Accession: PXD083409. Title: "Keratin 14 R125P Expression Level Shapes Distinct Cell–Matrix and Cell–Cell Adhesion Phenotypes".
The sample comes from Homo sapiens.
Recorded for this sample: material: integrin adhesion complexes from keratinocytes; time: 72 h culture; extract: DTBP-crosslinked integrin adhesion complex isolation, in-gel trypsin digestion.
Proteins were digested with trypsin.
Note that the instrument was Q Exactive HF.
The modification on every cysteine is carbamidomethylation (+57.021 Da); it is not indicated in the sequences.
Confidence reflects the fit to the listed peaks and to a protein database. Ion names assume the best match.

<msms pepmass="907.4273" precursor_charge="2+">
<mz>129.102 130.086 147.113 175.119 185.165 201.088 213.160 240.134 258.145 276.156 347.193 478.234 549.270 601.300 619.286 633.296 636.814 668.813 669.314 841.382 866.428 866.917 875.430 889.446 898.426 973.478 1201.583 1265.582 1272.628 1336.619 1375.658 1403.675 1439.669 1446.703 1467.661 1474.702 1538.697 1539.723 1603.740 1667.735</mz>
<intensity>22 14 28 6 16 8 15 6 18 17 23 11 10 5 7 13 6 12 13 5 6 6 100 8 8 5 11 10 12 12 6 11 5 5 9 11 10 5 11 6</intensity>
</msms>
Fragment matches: {"y1 +K": 147.113, "y2 +E": 276.156, "y3 +A": 347.193, "y4 +M": 478.234, "y5 +A": 549.270, "y7 +YE": 841.382, "b2 +VL": 213.160, "b8": 973.478, "b10 +YE": 1265.582, "b10(2+)": 633.296, "b11 +A": 1336.619, "b11(2+)": 668.813, "b12 +M": 1467.661, "b13 +A": 1538.697, "b14 +E": 1667.735, "y1-H2O": 129.102, "y1-NH3": 130.086, "y2-H2O": 258.145, "y10-NH3(2+)": 619.286, "a2": 185.165, "a12": 1439.669, "parent-H2O(2+)": 898.426, "EA internal": 201.088, "b11(2+) M+1": 669.314}
First choice: VLSEMREQYEAMAEK
Estimated probability: 60%
Competing matches: VLAEM[+15.9949]REQYEAMAEK 30%
The fragments do not clearly separate these candidates.